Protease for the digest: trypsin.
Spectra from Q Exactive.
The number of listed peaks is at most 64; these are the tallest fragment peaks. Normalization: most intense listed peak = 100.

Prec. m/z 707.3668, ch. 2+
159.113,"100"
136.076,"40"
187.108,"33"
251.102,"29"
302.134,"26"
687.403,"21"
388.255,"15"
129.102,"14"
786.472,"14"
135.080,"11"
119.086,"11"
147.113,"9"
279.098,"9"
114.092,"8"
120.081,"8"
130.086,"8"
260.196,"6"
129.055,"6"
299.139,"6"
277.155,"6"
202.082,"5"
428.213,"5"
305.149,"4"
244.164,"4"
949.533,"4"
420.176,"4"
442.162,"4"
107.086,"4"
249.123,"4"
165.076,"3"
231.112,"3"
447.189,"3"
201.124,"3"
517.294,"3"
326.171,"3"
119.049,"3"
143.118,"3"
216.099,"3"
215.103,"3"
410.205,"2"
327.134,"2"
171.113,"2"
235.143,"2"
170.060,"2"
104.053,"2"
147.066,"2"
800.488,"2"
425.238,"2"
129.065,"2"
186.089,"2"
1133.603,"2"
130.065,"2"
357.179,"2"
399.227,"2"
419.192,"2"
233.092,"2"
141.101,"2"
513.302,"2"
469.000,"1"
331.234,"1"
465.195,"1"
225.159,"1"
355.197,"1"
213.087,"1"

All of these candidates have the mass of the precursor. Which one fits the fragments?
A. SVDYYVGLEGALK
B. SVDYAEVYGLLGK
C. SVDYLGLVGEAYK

SVDYYVGLEGALK (A). The matched b and y ions number 11 for A, 5 for B and 5 for C.

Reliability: very high, 99%
Explained peaks:
129.065,int(GA)
129.102,y1-H2O
130.086,y1-NH3
136.076,immonium Y
143.118,int(GL-CO)
147.113,y1
159.113,a2
171.113,int(GL)
187.108,b2
215.103,int(VD)
251.102,int(DY-CO)
260.196,y2
279.098,int(DY)
299.139,int(YY-CO)
302.134,b3
327.134,int(YY)
331.234,y3
357.179,int(GLEG)
388.255,y4
442.162,int(DYY)
447.189,b4-H2O
465.195,b4
517.294,y5
687.403,y7
786.472,y8
949.533,y9